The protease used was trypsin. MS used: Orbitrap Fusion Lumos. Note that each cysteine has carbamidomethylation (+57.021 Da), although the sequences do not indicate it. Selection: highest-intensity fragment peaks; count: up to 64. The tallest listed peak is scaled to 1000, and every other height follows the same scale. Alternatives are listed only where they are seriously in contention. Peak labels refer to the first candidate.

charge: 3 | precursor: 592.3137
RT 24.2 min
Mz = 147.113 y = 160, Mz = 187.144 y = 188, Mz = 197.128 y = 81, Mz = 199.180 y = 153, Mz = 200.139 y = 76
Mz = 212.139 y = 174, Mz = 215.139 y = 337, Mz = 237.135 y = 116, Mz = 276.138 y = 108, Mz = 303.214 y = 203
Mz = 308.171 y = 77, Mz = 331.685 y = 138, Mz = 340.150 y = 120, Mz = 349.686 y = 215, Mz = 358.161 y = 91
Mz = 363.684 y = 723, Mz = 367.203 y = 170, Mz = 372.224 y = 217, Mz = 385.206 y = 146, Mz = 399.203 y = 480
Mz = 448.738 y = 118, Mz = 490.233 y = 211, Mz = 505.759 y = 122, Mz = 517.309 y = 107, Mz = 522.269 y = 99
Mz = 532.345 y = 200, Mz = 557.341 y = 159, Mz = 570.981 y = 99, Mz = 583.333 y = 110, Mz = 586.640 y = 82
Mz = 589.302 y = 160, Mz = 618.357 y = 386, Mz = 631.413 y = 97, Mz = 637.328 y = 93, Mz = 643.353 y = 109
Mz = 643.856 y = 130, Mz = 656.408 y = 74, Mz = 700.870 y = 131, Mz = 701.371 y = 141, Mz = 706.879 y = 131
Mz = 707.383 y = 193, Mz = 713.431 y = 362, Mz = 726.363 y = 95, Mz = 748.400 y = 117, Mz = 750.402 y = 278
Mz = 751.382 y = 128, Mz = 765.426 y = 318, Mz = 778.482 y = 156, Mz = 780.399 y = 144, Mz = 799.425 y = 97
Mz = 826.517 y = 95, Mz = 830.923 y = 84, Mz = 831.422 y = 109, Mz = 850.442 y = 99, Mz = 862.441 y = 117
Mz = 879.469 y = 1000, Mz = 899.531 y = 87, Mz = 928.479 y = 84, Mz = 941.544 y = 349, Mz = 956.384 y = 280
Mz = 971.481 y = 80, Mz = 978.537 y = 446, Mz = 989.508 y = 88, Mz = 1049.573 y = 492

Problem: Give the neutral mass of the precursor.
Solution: Subtract 1.00728 from the m/z and multiply the result by 3: 1773.919 Da.

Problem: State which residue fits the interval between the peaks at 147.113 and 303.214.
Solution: Gap 156.101: arginine (R), residue mass 156.101.

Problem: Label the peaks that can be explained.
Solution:
- 147.113: y1 +K
- 303.214: y2 +R
- 517.309: y4 +VD
- 618.357: y5 +T
- 765.426: y6 +F
- 879.469: y7 +N
- 978.537: y8 +V
- 1049.573: y9 +A
- 643.353: y11^2+ +VH
- 700.870: y12^2+ +D
- 750.402: y13^2+ +V
- 276.138: b2 +M[Oxidation]K
- 490.233: b4 +VD
- 589.302: b5 +V
- 726.363: b6 +H
- 363.684: b6^2+
- 399.203: b7^2+ +A
- 448.738: b8^2+ +V
- 505.759: b9^2+ +N
- 748.400: y6-17
- 862.441: y7-17
- 212.139: b2-64
- 570.981: parent-64^3+
- 586.640: parent-17^3+
- 237.135: internal VH
- 308.171: internal VHA
- 643.856: y11^2+ iso1
- 701.371: y12^2+ iso1

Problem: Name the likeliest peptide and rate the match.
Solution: M[Oxidation]KVDVHAVNFTVDRK
Probability correct: 99%
Probable second peptide in the scan: LTM[Oxidation]GDGNKYFVSVAKK, 3+, precursor 591.98. Ions: b2 215.139, y5 532.345, y6 631.413, y7 778.482, y8 941.544